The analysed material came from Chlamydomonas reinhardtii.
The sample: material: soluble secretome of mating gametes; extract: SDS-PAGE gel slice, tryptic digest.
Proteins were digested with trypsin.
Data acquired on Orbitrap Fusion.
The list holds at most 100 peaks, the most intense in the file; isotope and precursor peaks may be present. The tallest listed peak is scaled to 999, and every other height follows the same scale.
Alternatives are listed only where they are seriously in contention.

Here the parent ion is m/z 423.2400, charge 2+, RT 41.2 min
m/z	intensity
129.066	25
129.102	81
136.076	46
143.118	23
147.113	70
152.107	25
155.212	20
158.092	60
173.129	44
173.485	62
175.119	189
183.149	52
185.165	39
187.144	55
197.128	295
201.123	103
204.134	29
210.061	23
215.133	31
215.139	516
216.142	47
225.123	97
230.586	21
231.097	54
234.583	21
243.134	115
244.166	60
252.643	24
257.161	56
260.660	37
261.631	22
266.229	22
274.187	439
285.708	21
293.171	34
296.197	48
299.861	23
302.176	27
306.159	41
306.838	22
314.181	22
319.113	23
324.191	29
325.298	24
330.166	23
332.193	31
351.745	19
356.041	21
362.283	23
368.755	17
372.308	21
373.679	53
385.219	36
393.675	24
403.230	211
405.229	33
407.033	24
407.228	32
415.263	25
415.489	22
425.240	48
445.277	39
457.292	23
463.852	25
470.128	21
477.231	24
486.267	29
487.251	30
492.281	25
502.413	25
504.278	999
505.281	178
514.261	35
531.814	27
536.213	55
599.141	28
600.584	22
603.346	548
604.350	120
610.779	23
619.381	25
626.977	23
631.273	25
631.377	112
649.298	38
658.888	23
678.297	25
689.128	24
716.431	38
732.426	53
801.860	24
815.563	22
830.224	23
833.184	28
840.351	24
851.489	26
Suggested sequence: ELVTEVR (prob. 99%)
Mods: none
Formula: C36H64N10O13
Monoisotopic mass: 844.4654 Da
Precursor mass error: +0.0 ppm
Explained intensity: 62%
Protein: VHS domain-containing protein (CHLRE_13g585100v5, A0A2K3D0P9)
Residues: 245-251
Annotation: 175.119 is y1, 274.187 is y2, 403.230 is y3, 504.278 is y4, 252.643 is y4++, 603.346 is y5, 302.176 is y5++, 716.431 is y6, 243.134 is b2, 158.092 is y1-NH3, 257.161 is y2-NH3, 385.219 is y3-H2O, 486.267 is y4-H2O, 487.251 is y4-NH3, 293.171 is y5-H2O++, 225.123 is b2-H2O, 324.191 is b3-H2O, 425.240 is b4-H2O, 215.139 is a2, 173.129 is int. VT-CO, 201.123 is int. VT, 231.097 is int. TE, 330.166 is int. VTE, 216.142 is a2 M+1, 505.281 is y4 M+1, 604.350 is y5 M+1